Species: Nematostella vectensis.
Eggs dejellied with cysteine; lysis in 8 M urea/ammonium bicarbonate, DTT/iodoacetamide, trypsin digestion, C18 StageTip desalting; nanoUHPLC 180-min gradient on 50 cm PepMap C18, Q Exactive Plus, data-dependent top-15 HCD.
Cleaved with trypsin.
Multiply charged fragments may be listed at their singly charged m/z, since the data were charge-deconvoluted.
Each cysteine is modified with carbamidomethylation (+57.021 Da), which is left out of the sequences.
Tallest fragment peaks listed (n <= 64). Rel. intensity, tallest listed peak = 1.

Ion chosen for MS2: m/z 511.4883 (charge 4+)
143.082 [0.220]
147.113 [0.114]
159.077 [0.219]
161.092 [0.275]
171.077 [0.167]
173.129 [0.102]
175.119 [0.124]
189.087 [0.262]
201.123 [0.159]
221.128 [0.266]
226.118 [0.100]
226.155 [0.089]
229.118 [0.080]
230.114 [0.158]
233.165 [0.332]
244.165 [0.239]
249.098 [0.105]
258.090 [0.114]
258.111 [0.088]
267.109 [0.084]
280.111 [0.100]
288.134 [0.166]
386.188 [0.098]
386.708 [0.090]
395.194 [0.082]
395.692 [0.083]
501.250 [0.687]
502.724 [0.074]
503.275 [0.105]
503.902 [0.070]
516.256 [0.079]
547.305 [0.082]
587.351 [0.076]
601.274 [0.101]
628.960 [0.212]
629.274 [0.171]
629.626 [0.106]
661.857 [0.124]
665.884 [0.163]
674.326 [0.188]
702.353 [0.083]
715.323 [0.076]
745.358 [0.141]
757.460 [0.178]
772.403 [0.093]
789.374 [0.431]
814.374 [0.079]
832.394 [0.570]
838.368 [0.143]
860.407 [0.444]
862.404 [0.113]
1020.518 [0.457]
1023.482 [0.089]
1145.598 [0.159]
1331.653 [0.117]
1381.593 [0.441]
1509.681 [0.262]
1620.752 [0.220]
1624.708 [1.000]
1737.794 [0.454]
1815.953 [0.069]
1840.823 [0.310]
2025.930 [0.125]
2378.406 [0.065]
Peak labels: y1 (147.113), b2 (159.077), int LD-CO (201.123), y2-H2O (226.155), int LD (229.118), y2 (244.165), int PC (258.090), b3-H2O (288.134), y3-H2O (386.188), y6 2+ (395.194), y6 2+ isotope (395.692), y4 (501.250), y12 3+ (503.902), y15 3+ (628.960), y6 (789.374), y7 (860.407), y8 (1023.482), y11 (1381.593), y12 (1509.681), y13 (1624.708), y14 (1737.794)
Best candidate: GTFLDKDNEYACKPCPK
Confidence in the match: 99%
Lower-ranked matches: -
Modifications: only the fixed ones; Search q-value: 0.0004; From protein: Uncharacterized protein (NEMVEDRAFT_v1g202195, A7RU40); Order taken from the database: G1-T2, D7-E9, C12-K13, P14-C15